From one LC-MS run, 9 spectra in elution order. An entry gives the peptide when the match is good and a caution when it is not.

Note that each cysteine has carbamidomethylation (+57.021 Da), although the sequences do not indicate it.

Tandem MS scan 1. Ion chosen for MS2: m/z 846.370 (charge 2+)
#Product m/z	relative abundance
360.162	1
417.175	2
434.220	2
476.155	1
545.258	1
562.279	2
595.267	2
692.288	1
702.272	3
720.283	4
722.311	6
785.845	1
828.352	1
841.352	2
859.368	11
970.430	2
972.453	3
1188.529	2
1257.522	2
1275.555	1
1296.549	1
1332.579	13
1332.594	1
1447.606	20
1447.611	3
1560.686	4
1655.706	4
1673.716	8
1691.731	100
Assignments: y4 = 434.220 | y5 = 562.279 | y6 = 722.311 | y7 = 859.368 | y8 = 972.453 | y10 = 1188.529 | y11 = 1275.555 | y12 = 1332.579 | y13 = 1447.611 | y14 = 1560.686 | b3 = 360.162 | b4 = 417.175 | b7 = 720.283 | b9 = 970.430 | y5-NH3 = 545.258 | y7-H2O = 841.352 | b7-H2O = 702.272 | a7 = 692.288 | prec = 1691.731
Suggested sequence: MIDGSSEIHCQETGK - almost certain, 99%
Source protein: Complement factor H-like (LOC113064972, A0A6P6M6D8)

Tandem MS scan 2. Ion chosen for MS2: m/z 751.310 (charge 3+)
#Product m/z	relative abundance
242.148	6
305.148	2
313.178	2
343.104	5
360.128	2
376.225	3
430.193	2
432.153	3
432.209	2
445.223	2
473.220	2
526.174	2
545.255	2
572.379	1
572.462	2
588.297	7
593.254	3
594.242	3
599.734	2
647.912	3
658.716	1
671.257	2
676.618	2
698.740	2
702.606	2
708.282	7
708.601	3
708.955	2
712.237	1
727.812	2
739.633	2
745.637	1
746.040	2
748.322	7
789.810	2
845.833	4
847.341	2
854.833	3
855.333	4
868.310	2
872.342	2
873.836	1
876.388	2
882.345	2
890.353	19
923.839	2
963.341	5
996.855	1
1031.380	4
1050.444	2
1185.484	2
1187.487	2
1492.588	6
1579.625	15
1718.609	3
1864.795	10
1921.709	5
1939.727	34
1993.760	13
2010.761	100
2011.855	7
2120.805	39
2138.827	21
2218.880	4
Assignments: y3 = 376.225 | y5 = 588.297 | y6 = 748.322 | y7 = 876.388 | y10 = 1185.484 | y10^2 = 593.254 | y12 = 1492.588 | y13 = 1579.625 | y14^2 = 854.833 | y15^2 = 890.353 | y16 = 1939.727 | y17 = 2010.761 | y18 = 2138.827 | b2 = 242.148 | b4 = 473.220 | y14-H2O^2 = 845.833 | y16-H2O = 1921.709 | y17-NH3 = 1993.760 | y18-H2O = 2120.805 | b10-NH3^2 = 594.242 | b15-H2O^2 = 872.342 | a4 = 445.223 | prec-NH3^3 = 745.637 | internal-ACAE = 432.153 | y14^2 13C = 855.333
Suggested sequence: IQACAESCFHDGQCPDTQK - almost certain, 99%
Source protein: Per-hexamer repeat protein 5 isoform X1 (LOC113070964, A0A6P6MTV7)

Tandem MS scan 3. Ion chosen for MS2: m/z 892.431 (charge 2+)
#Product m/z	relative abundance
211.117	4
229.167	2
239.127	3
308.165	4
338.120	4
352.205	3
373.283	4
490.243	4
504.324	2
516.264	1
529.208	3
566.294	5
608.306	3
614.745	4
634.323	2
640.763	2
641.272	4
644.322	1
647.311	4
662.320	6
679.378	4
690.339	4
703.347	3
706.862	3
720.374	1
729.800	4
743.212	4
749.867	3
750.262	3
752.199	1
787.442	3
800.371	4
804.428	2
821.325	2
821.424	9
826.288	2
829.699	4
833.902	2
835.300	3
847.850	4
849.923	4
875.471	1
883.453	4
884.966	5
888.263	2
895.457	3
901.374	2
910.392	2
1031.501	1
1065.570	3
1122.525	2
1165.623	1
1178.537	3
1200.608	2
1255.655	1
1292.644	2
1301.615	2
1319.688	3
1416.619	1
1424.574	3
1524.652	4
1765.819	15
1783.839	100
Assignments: y3 = 373.283 | y4 = 504.324 | y7 = 804.428 | y8 = 875.471 | y10 = 1122.525 | b5 = 662.320 | b11^2 = 640.763 | b13 = 1524.652 | b5-H2O = 644.322 | a2 = 211.117 | prec = 1783.839
Suggested sequence: HTIYFSCAGQDMILK - highly likely, 90%
Source protein: Complement factor H-like isoform X1 (LOC113064969, A0A6P6M5B8)

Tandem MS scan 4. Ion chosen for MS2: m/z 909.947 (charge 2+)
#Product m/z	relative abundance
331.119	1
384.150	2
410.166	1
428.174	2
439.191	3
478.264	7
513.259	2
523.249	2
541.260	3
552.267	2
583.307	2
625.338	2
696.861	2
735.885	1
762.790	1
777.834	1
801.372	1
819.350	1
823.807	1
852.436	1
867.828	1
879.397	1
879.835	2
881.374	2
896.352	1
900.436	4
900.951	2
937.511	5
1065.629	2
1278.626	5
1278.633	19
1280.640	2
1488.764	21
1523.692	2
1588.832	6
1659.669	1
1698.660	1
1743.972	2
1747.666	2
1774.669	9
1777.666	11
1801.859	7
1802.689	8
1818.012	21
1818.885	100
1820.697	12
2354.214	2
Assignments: y4 = 478.264 | y5 = 625.338 | y8 = 937.511 | y11 = 1278.633 | y13 = 1488.764 | y15^2 = 852.436 | b3 = 331.119 | b4 = 428.174 | b5 = 541.260 | y13-H2O^2 = 735.885 | b4-H2O = 410.166 | b5-H2O = 523.249 | prec-H2O^2 = 900.951 | prec = 1818.885 | internal-PLPED = 552.267
Suggested sequence: DNTPLPEDPSKFPSFK - highly likely, 90%

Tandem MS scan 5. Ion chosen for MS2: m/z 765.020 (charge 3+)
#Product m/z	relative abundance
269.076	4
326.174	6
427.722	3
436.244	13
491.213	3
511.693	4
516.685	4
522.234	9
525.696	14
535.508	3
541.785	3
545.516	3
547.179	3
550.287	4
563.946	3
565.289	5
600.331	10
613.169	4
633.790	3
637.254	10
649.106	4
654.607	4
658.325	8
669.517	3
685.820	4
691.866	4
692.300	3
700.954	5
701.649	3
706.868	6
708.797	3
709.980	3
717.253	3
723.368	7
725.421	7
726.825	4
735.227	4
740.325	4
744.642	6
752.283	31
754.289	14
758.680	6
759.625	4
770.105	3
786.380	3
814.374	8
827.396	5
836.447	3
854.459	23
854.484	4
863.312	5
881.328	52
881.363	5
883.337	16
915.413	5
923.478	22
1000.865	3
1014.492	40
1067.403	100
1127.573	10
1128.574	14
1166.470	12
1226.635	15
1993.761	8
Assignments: y4 = 522.234 | y5 = 637.254 | y6 = 752.283 | y7 = 881.328 | y8 = 1067.403 | y9 = 1166.470 | b7 = 725.421 | b8 = 854.459 | b9 = 1014.492 | b10 = 1127.573 | b11 = 1226.635 | b12^2 = 706.868 | y7-H2O = 863.312 | y8-NH3^2 = 525.696 | b8-H2O = 836.447
Suggested sequence: SLAKPVEECLVWEDDESMR - almost certain, 99%
Source protein: Complement C4-B isoform X1 (c4b, A0A6P6R371)

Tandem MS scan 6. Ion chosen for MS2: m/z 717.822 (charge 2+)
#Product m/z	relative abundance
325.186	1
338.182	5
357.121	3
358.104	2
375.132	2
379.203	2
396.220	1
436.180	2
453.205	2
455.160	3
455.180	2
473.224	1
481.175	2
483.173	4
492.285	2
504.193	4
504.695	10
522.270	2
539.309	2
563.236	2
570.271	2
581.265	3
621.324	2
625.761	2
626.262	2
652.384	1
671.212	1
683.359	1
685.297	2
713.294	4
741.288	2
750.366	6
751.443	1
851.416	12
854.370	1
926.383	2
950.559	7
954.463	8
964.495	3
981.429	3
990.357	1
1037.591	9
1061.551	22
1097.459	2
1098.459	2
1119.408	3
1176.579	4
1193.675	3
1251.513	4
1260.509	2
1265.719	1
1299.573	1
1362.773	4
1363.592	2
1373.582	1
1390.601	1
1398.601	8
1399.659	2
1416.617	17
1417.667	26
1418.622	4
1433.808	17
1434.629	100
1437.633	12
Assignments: y3 = 379.203 | y4 = 492.285 | y5 = 621.324 | y6 = 750.366 | y7 = 851.416 | y8 = 964.495 | y9 = 1061.551 | y10 = 1176.579 | y9-H2O^2 = 522.270
Suggested sequence: [-17.0265]-QM[+15.9949]DPLTEELMTK - highly likely, 90%

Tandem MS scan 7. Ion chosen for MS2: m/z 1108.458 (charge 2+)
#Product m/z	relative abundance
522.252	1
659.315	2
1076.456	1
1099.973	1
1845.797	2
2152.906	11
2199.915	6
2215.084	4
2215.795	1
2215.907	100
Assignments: y4 = 522.252 | y5 = 659.315 | y15 = 1845.797 | prec-CH4SO^2 = 1076.456 | prec = 2215.907
Suggested sequence: [-17.0265]-QGSDGCFMQEGTLYHIDM[+15.9949]K - about even, 60%; else other - about even, 40%

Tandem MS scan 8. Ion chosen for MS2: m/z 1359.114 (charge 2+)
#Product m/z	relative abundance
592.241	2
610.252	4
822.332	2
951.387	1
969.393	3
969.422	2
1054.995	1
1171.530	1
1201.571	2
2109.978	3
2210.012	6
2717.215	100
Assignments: y10 = 1201.571 | b5 = 610.252 | b7 = 822.332 | b8 = 969.393 | b5-H2O = 592.241 | b8-H2O = 951.387 | prec = 2717.215
Suggested sequence: VDYMTPDFPSLSYPNYYSLMTGR - about even, 60%; else other - about even, 40%

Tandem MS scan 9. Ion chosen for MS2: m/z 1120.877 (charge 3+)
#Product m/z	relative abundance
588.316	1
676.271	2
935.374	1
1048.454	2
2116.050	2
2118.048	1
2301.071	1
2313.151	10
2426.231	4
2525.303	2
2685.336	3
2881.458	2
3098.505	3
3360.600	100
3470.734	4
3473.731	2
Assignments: y5 = 588.316 | y20 = 2313.151 | y21 = 2426.231 | y22 = 2525.303 | y23 = 2685.336 | y25 = 2881.458 | y27 = 3098.505 | b6 = 676.271 | b8 = 935.374 | b9 = 1048.454 | prec = 3360.600
Suggested sequence: FDCGPVCVLPVFMKPGQCPIPEMIPLCAK - highly likely, 90%

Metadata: Digestion: trypsin. Source instrument: timsTOF Pro.